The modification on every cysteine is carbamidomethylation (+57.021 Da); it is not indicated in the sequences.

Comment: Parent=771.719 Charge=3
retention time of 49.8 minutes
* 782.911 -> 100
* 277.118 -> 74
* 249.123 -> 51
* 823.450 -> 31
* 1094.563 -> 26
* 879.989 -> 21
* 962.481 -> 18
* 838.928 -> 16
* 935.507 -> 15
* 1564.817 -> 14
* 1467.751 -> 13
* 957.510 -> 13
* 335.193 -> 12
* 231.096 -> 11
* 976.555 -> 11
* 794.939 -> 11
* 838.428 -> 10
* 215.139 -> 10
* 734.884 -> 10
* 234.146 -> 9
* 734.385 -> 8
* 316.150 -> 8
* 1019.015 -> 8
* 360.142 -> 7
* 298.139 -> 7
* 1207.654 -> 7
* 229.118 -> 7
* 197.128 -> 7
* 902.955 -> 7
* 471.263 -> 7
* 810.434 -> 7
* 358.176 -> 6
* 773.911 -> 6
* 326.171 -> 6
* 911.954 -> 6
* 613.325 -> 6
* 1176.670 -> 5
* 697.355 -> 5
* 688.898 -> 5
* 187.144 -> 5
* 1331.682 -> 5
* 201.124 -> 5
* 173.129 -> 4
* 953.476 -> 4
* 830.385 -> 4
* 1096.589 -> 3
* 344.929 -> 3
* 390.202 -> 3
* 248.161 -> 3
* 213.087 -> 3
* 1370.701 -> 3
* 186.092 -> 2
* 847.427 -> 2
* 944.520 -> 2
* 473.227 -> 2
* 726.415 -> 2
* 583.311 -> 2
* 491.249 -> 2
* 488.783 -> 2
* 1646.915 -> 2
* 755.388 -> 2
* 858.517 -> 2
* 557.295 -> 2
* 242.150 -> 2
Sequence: FEITEEPPYIHFLNTFTSK - almost certain
Monoisotopic mass: 2312.1365 Da | Intensity explained: 74% | Backbone bonds with an ion: 15 of 18 | Stretches of unproven order: F1-E2, T15-F16, S18-K19
Fragment ions: y2 +SK at 234.15; y3 +T at 335.19; y5 +TF at 583.31; y6 +N at 697.36; y7 +L at 810.43; y8 +F at 957.51; y9 +H at 1094.56; y10 +I at 1207.65; y11 +Y at 1370.70; y12 +P at 1467.75; y12^2+ at 734.39; y13 +P at 1564.82; y13^2+ at 782.91; y14^2+ +E at 847.43; y15^2+ +E at 911.95; y16^2+ +T at 962.48; y17^2+ +I at 1019.02; b2 +FE at 277.12; b3 +I at 390.20; b4 +T at 491.25; y13-H2O^2+ at 773.91; y14-H2O^2+ at 838.43; y14-NH3^2+ at 838.93; y15-H2O^2+ at 902.96; y16-H2O^2+ at 953.48; a2 at 249.12; int. IT-CO at 187.14; int. IT-H2O at 197.13; int. TE-H2O at 213.09; int. IT at 215.14; int. TE at 231.10; int. PPY at 358.18; int. TEE at 360.14; int. PPYI at 471.26; int. EITE at 473.23; int. PPYIHF at 755.39; y12^2+ iso1 at 734.88

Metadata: Sample source (organism): Homo sapiens. The sample: run type: fraction series; strain: Hep3B; material: cells; health: hepatocellular carcinoma; method: Q Exactive, data-dependent LC-MS/MS; fraction: fraction 17. Fragmentation: HCD.